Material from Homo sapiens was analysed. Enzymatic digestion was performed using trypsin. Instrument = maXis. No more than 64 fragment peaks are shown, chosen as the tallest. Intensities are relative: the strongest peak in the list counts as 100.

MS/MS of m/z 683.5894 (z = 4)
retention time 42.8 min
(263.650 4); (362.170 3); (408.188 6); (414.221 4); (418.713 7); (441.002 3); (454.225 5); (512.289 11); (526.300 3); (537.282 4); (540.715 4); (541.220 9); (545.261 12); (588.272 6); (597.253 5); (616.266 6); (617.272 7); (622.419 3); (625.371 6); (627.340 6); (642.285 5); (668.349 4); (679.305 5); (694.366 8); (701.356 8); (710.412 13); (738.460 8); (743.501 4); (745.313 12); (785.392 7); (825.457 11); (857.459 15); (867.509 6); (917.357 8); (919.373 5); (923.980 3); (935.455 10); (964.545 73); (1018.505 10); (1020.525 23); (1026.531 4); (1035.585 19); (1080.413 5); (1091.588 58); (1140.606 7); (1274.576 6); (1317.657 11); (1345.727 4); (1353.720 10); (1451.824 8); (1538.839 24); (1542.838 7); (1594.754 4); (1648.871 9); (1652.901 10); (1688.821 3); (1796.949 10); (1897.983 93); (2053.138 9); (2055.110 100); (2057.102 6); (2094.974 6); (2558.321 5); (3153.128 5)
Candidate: RMPC[Carbamidomethyl]AED[Carbamidomethyl]YLSVVLNQLC[Carbamidomethyl]VLHEK, probability 40%
Measured neutral mass: 2730.328 Da
Fragment assignments: y4++ 263.650 | y4 526.300 | b8++ 540.715 | a5 588.272 | b9++ 597.253 | b5 616.266 | y5 625.371 | y10++ 627.340 | y11-NH3++ 668.349 | b6 745.313 | y6 785.392 | b7 917.357 | y8 1026.531 | b8 1080.413 | y12 1451.824 | y13 1538.839 | y15-H2O 1796.949